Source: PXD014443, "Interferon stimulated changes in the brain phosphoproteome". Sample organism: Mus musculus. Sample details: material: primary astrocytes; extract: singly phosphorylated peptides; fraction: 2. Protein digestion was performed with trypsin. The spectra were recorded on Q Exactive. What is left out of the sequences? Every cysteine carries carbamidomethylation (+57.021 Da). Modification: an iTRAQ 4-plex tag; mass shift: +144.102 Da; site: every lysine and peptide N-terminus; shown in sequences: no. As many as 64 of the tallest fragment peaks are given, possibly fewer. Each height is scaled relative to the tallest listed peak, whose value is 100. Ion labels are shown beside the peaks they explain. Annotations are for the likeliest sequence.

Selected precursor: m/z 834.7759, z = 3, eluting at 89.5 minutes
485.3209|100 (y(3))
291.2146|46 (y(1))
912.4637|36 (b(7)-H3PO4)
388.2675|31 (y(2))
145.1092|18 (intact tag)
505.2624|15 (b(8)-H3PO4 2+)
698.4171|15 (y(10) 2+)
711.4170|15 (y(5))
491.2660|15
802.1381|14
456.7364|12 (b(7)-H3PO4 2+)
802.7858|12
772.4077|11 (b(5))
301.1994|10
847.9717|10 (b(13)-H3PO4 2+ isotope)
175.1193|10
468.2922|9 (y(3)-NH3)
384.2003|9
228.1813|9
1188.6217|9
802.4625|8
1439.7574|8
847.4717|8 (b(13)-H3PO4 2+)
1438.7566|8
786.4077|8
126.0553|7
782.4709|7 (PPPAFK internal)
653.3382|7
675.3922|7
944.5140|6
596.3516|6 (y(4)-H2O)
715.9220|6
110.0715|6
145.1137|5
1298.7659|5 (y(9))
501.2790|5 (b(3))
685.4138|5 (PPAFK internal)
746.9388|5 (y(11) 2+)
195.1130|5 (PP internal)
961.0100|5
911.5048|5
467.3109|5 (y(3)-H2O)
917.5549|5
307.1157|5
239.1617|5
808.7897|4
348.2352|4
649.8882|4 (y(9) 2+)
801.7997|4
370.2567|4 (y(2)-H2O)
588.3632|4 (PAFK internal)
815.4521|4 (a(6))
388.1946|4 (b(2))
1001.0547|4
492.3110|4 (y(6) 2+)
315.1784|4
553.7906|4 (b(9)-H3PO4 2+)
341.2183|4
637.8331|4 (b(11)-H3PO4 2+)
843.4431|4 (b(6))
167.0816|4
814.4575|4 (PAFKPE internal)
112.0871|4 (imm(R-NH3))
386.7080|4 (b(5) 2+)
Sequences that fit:
* DQLRDAS(ph)PPPAFKPEPPK, very strong, 99%
PTMs: phosphorylation on S7 | Molecular formula: C102[13C]9H177N27[15N]3O33P | Matched intensity: 66% | Bonds covered: 12 of 17 | Measured neutral mass: 2501.306 Da